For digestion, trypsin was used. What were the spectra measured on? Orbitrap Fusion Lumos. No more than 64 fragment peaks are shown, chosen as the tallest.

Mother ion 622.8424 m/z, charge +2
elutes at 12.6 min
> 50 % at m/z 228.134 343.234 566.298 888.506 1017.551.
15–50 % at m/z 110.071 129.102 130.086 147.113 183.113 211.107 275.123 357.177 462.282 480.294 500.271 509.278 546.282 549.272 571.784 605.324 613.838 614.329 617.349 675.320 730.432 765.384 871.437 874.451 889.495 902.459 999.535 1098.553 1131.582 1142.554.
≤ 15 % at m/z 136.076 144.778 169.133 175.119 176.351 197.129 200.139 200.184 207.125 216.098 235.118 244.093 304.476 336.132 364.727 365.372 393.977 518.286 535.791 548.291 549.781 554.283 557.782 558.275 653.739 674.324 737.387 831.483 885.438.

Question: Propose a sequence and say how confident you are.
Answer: LNEGTLHHPVK
Conf.: 99%

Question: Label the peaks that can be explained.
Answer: 110.071 is imm(H) | 129.102 is y1-H2O | 130.086 is y1-NH3 | 147.113 is y1 | 169.133 is internal-PV-CO | 197.129 is internal-PV | 200.139 is a2 | 207.125 is internal-HP-CO | 211.107 is b2-NH3 | 216.098 is internal-NE-CO | 228.134 is b2 | 235.118 is internal-HP | 244.093 is internal-NE | 275.123 is internal-HH | 343.234 is y3 | 357.177 is b3 | 462.282 is y4-H2O | 480.294 is y4 | 500.271 is y9-H2O²⁺ | 509.278 is y9²⁺ | 549.781 is b10²⁺ | 557.782 is y10-NH3²⁺ | 566.298 is y10²⁺ | 613.838 is p-H2O²⁺ | 614.329 is p-NH3²⁺ | 617.349 is y5 | 730.432 is y6 | 765.384 is b7 | 831.483 is y7 | 874.451 is a8 | 888.506 is y8 | 902.459 is b8 | 999.535 is y9-H2O | 1017.551 is y9 | 1098.553 is b10 | 1131.582 is y10

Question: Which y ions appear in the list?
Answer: y1, y3, y4, y5, y6, y7, y8, y9 and y10.

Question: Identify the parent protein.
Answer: Small ribosomal subunit protein uS5 (rpsE, Q9KP01), residues 77 to 87.

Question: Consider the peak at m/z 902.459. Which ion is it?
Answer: The peak at m/z 902.459 is b8: the first 8 residues (LNEGTLHH), charge 1+.

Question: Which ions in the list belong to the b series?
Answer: b2, b3, b7, b8 and b10.